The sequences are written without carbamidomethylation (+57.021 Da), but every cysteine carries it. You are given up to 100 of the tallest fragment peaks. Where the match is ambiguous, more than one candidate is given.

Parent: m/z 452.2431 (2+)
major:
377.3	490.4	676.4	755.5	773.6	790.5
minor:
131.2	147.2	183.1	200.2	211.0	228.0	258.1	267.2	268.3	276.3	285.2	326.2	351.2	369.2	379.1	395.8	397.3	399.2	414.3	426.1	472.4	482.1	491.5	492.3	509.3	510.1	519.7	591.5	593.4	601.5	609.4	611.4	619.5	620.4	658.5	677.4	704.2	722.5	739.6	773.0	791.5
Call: INGELTEK
Conf.: 0.99
PTMs: none; Molecular formula: C38H66N10O15; Calculated monoisotopic mass: 902.4709 Da; Mass error: +0.8 ppm; Intensity explained: 65%; Bond coverage: 7 of 7; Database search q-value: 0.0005; Source protein: DNA-binding transcriptional activator AdeR (adeR, P71073); Measured neutral mass: 902.472 Da
Annotation:
- 147.2: y1
- 276.3: y2
- 377.3: y3
- 490.4: y4
- 619.5: y5
- 676.4: y6
- 790.5: y7
- 395.8: y7++
- 228.0: b2
- 414.3: b4
- 472.4: y4-H2O
- 658.5: y6-H2O
- 267.2: b3-H2O
- 397.3: b4-NH3
- 200.2: a2
- 491.5: y4 isotope
- 620.4: y5 isotope
- 677.4: y6 isotope
- 791.5: y7 isotope

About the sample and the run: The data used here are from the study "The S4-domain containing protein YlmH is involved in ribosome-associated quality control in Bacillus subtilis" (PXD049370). Species sampled: Bacillus subtilis subsp. subtilis str. 168. Conditions of this sample: strain: 168; material: cells; medium: LB; extract: anti-FLAG affinity pull-down, in-gel tryptic digest. The digest was prepared with trypsin. The measurements were made on Q Exactive Plus. The fragment scans are low resolution (about ±0.5 m/z).